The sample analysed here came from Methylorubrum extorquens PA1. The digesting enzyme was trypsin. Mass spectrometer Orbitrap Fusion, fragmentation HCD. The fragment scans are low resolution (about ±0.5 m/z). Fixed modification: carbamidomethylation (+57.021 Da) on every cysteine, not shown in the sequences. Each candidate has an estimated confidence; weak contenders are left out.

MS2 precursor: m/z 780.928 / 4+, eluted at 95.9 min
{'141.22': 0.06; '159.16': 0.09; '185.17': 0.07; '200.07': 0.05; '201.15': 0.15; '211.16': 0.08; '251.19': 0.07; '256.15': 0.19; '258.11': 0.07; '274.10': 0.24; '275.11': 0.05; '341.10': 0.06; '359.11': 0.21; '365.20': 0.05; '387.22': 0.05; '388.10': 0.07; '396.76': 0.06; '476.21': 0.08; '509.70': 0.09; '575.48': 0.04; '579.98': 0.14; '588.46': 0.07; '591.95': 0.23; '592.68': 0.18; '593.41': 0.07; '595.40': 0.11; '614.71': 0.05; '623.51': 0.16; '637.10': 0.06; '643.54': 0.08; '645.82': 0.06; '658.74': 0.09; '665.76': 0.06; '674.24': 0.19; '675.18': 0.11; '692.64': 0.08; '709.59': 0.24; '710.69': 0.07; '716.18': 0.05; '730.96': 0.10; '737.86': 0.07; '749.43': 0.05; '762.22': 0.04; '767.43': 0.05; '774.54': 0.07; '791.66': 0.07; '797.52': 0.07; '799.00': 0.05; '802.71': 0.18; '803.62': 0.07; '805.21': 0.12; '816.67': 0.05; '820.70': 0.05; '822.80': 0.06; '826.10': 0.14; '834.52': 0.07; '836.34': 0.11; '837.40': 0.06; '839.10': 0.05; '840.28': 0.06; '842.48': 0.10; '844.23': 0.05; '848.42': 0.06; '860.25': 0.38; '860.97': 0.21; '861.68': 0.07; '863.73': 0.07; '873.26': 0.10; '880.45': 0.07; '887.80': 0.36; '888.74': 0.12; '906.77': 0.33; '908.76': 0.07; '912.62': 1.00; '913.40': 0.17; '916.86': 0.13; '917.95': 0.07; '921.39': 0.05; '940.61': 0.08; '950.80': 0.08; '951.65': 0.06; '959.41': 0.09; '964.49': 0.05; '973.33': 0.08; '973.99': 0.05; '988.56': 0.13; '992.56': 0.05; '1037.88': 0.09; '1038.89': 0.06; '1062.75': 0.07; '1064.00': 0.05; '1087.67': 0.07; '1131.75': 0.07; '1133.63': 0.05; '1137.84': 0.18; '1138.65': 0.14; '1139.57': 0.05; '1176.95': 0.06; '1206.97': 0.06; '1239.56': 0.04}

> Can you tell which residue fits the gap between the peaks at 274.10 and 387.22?
Difference 113.12, in line with leucine or isoleucine (L/I) (residue mass 113.08).

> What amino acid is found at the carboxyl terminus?
Lysine (K)

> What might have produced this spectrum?
GTDIPILHTVELLDWATGGPRPEALAHLK [near certain]

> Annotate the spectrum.
b3-H2O = 256.15; b3 = 274.10; a4 = 359.11; b4 = 387.22; y12++ = 623.51; y14++ = 709.59; y15++ = 802.71; y23+++ = 842.48; y16++ = 860.25; b16++ = 887.80; y25+++ = 912.62; y17++ = 916.86; y27+++ = 988.56; y19++ = 1037.88; y10 = 1131.75; y21++ = 1137.84

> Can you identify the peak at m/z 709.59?
That peak, m/z 709.59, is y14++: the last 14 residues (ATGGPRPEALAHLK), charge 2+.